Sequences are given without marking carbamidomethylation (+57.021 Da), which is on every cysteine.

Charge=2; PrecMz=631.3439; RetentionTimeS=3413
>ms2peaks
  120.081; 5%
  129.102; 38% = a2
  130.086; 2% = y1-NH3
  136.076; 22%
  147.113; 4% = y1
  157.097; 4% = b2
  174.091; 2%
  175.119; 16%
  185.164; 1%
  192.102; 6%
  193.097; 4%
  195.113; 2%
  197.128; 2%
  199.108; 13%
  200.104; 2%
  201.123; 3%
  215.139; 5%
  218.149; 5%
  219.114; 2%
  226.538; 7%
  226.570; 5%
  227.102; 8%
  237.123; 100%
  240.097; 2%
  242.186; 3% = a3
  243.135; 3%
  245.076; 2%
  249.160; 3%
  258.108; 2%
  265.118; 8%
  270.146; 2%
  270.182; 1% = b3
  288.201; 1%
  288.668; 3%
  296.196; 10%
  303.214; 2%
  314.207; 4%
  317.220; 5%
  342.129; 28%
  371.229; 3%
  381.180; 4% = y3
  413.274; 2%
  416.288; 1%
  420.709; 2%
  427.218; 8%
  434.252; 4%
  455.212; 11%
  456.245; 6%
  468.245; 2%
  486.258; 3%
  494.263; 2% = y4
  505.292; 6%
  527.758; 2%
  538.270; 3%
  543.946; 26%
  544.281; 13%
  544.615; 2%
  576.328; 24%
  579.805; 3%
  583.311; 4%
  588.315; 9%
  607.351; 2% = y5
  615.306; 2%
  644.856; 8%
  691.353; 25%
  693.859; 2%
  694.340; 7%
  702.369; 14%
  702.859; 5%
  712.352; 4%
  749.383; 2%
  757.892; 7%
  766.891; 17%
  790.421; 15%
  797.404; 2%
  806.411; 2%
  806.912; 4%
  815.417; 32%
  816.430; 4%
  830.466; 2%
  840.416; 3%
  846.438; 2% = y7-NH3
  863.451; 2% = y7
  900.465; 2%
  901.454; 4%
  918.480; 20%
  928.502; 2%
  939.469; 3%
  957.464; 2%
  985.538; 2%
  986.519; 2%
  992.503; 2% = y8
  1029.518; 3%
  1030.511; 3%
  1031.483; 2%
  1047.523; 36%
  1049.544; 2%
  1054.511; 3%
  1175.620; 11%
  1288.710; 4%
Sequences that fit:
- GVLEQQLLSM(ox)K | 0.90
Formula: C54H96N14O18S
Error: -1.2 ppm
Matched intensity: 9%
Bonds covered: 7 of 10
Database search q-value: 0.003
Organism: Fervidobacterium pennivorans
Order not shown by the fragments: G1-V2, S9-M10
Probable co-eluting peptide: TYPEDLKEQVDAAMKR, charge 3, m/z 631.98; its peaks: y1 175.12, b2 265.12, y2 303.21, y3 434.25, y4 505.29, y5 576.33, y6 691.35, y7 790.42, y8 918.48, y9 1047.52, y10 1175.62, y11 1288.71

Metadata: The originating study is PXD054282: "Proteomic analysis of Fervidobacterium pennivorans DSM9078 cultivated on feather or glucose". This sample is of Fervidobacterium pennivorans DSM 9078 origin. Sample conditions: strain: DSM 9078; genome: CP003260. Protease: trypsin. The instrument used was Orbitrap Exploris 480.